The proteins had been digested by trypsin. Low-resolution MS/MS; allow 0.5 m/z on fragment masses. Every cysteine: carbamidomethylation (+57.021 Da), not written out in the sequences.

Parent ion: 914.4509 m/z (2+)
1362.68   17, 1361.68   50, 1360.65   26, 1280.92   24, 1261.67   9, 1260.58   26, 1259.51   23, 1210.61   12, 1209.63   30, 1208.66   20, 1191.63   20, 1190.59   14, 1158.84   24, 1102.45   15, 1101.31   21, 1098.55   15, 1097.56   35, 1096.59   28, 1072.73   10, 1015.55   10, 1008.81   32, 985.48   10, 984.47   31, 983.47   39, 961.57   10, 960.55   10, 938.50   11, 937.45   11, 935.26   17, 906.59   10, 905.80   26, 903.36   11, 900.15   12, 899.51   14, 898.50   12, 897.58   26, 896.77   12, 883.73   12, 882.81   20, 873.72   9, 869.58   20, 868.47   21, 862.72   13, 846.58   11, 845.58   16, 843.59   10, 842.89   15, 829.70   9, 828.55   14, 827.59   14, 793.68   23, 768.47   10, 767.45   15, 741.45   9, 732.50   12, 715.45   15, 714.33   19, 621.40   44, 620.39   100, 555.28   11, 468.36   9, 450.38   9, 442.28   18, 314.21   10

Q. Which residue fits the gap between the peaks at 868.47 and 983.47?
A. The peaks are 115.00 apart, matching aspartate (D) with residue mass 115.03.

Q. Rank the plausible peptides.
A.
  GPSLITYLDTM(ox)PSFNR (confident, 99%)

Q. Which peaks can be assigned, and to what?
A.
* 620.39 = y5
* 767.45 = y6
* 868.47 = y7
* 983.47 = y8
* 1096.59 = y9
* 1259.51 = y10
* 1360.65 = y11
* 468.36 = b5
* 732.50 = b7
* 845.58 = b8
* 960.55 = b9
* 1208.66 = b11
* 450.38 = b5-H2O
* 827.59 = b8-H2O
* 1190.59 = b11-H2O
* 905.80 = prec-H2O^2+
* 621.40 = y5 M+1
* 846.58 = b8 M+1

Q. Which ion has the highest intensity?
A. Ion y5 is the peak at m/z 620.39: the last 5 residues (PSFNR), charge 1+.